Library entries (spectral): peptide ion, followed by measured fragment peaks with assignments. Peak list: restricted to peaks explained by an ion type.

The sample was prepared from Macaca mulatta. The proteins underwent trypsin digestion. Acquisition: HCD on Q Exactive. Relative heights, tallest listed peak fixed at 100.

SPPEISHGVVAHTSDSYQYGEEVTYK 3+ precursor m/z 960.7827
#1 110.072 , 16 = imm. H
#2 129.103 , 6 = y1-H2O
#3 136.076 , 12 = imm. Y
#4 147.113 , 20 = y1
#5 157.097 , 100 = a2
#6 185.092 , 53 = b2
#7 227.105 , 5 = internal PE
#8 264.133 , 6 = b3-H2O
#9 310.174 , 6 = y2
#10 411.226 , 19 = y3
#11 496.274 , 4 = a5
#12 524.274 , 12 = b5
#13 606.313 , 6 = b12++
#14 656.832 , 4 = b13++
#15 757.870 , 7 = b15++
#16 825.402 , 22 = y7
#17 873.909 , 6 = b17-H2O++
#18 899.422 , 18 = y24+++
#19 903.897 , 6 = y15++
#20 931.779 , 25 = y25+++
#21 946.936 , 13 = b18++
#22 954.778 , 19 = parent-H2O+++
#23 988.467 , 17 = y8
#24 1003.516 , 5 = b10
#25 1028.478 , 15 = b19++
#26 1074.560 , 5 = b11
#27 1099.498 , 6 = y9-NH3
#28 1135.520 , 13 = y20++
#29 1179.040 , 13 = y21++
#30 1186.030 , 4 = b22++
#31 1235.591 , 4 = y22++
#32 1339.625 , 7 = y24-H2O++
#33 1340.117 , 17 = y24-NH3++
#34 1348.634 , 49 = y24++
#35 1366.609 , 7 = y11
#36 1481.636 , 5 = y12
#37 1669.735 , 5 = y14
Conf.: confident, 99%

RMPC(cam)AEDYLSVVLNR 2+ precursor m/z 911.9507
#1 112.087 , 11 = imm. R-NH3
#2 157.109 , 15 = y1-H2O
#3 158.092 , 2 = y1-NH3
#4 175.119 , 31 = y1
#5 228.135 , 3 = internal LN
#6 260.154 , 5 = a2
#7 271.123 , 10 = b2-NH3
#8 272.135 , 10 = y2-NH3
#9 288.150 , 13 = b2
#10 385.219 , 10 = y3-NH3
#11 501.311 , 5 = y4
#12 568.747 , 4 = b9++
#13 603.761 , 5 = b10-NH3++
#14 652.790 , 5 = b11-H2O++
#15 745.316 , 10 = b6
#16 843.307 , 4 = b7-NH3
#17 860.338 , 59 = b7
#18 902.947 , 9 = parent-H2O++
#19 903.437 , 100 = parent-NH3++
#20 963.560 , 52 = y8
#21 1078.593 , 4 = y9
#22 1322.579 , 10 = b11
#23 1421.654 , 6 = b12
#24 1534.732 , 3 = b13
#25 1535.741 , 20 = y13
#26 1648.788 , 4 = b14
#27 1649.755 , 9 = y14-NH3
#28 1666.775 , 4 = y14
Conf.: confident, 99%

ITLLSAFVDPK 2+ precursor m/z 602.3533
#1 120.081 , 30 = imm. F
#2 129.102 , 10 = y1-H2O
#3 130.086 , 8 = y1-NH3
#4 147.113 , 12 = y1
#5 187.144 , 44 = a2
#6 197.128 , 27 = b2-H2O
#7 201.123 , 8 = internal LS
#8 215.139 , 47 = b2
#9 226.155 , 9 = y2-H2O
#10 244.165 , 100 = y2
#11 310.212 , 61 = b3-H2O
#12 328.223 , 11 = b3
#13 359.193 , 11 = y3
#14 676.365 , 11 = y6
#15 763.402 , 63 = y7
#16 876.483 , 30 = y8
#17 989.566 , 11 = y9
Conf.: confident, 99%

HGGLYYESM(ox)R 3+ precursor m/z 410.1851
#1 102.055 , 8 = imm. E
#2 110.072 , 21 = imm. H
#3 136.076 , 100 = imm. Y
#4 158.092 , 1 = y1-NH3
#5 175.119 , 9 = y1
#6 195.088 , 7 = b2
#7 234.098 , 3 = b3-H2O
#8 252.110 , 9 = b3
#9 337.198 , 10 = a4
#10 345.188 , 16 = y3-CH4SO
#11 365.193 , 25 = b4
#12 474.230 , 18 = y4-CH4SO
#13 500.262 , 10 = a5
#14 520.218 , 3 = y4-H2O
#15 528.256 , 26 = b5
#16 538.228 , 14 = y4
#17 637.293 , 8 = y5-CH4SO
#18 691.315 , 4 = b6
#19 701.296 , 4 = y5
Conf.: confident, 99%